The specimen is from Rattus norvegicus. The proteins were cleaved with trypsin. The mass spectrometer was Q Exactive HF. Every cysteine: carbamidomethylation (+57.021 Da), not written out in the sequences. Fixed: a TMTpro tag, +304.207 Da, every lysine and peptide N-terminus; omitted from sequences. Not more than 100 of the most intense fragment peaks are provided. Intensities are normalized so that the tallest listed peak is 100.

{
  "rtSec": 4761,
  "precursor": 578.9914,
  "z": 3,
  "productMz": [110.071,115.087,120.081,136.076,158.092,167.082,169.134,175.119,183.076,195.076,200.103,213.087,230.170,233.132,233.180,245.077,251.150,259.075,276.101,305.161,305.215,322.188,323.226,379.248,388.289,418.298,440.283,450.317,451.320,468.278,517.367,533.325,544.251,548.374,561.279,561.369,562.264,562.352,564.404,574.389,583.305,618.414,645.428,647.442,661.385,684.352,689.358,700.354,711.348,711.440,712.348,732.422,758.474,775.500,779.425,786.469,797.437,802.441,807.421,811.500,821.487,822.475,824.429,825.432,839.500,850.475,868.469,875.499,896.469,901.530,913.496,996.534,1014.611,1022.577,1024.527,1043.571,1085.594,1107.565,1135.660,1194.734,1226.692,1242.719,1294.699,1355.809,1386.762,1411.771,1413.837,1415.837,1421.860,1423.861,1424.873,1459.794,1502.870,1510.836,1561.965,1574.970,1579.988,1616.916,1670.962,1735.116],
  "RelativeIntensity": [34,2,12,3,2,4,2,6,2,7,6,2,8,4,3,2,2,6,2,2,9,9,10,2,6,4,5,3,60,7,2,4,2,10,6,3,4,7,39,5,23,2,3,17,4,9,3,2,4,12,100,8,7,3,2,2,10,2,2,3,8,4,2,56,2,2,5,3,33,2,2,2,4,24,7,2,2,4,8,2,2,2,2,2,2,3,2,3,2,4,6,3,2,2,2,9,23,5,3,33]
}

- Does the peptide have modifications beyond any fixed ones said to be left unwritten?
  Yes, specifically oxidation on M7.

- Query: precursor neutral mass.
  Mass (neutral) 1733.952 Da, computed as (m/z − 1.00728) × 3.

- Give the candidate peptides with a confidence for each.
  YDELAQM[Oxidation]LK (99%)

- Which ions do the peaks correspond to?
  451.32 [y1]; 564.40 [y2]; 711.44 [y3]; 839.50 [y4]; 468.28 [b1]; 583.31 [b2]; 712.35 [b3]; 825.43 [b4]; 896.47 [b5]; 1024.53 [b6]; 647.44 [y3-64]; 775.50 [y4-64]; 821.49 [y4-18]; 822.48 [y4-17]; 807.42 [b4-18]; 1107.57 [b7-64]; 440.28 [a1]; 684.35 [a3]; 797.44 [a4]; 868.47 [a5]; 996.53 [a6]; 200.10 [int. AQ]; 245.08 [int. DE]; 276.10 [int. QM[Oxidation]]; 136.08 [immonium Y]; 305.22 [whole tag]